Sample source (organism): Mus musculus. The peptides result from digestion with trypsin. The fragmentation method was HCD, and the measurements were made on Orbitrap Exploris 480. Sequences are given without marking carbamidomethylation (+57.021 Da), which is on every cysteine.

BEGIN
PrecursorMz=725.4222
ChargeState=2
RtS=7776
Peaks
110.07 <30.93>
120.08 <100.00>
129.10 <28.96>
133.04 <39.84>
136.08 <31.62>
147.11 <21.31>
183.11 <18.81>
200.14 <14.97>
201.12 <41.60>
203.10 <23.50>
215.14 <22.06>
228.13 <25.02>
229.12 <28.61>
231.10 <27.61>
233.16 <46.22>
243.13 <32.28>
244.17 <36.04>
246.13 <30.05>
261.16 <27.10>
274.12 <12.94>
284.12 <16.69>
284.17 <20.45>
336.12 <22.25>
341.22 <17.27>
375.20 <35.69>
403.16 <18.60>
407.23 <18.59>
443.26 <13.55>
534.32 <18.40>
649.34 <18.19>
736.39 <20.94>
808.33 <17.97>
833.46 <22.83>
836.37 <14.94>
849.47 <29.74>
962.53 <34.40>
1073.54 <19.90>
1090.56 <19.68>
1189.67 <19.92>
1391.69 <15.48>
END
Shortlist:
1. FLNLLLTLDYPK [high]
Modifications: none | Monoisotopic mass: 1448.8279 Da | Error: +1.3 ppm | Explained intensity: 39% | Bond coverage: 7 of 11 | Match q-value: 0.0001 | Protein match: Procollagen-lysine,2-oxoglutarate 5-dioxygenase 2 (Plod2, Q9R0B9) | Location: 314-325 | Organism: Mus musculus | Precursor neutral mass: 1448.830 Da | Order not shown by the fragments: F1-L2, T7-D9
Ions assigned: 120.08 is imm. F; 129.10 is y1-H2O; 136.08 is imm. Y; 147.11 is y1; 233.16 is a2; 244.17 is y2; 261.16 is b2; 341.22 is int. LNL; 375.20 is b3; 407.23 is y3; 736.39 is y6; 849.47 is y7
Looks chimeric with: TEYGDLEVCIEVVDSVQEAIDHIHK (4+), giving 231.10 is b2; 284.17 is y2; 534.32 is y4; 649.34 is y5; 833.46 is y7; 1090.56 is y9; 1391.69 is y12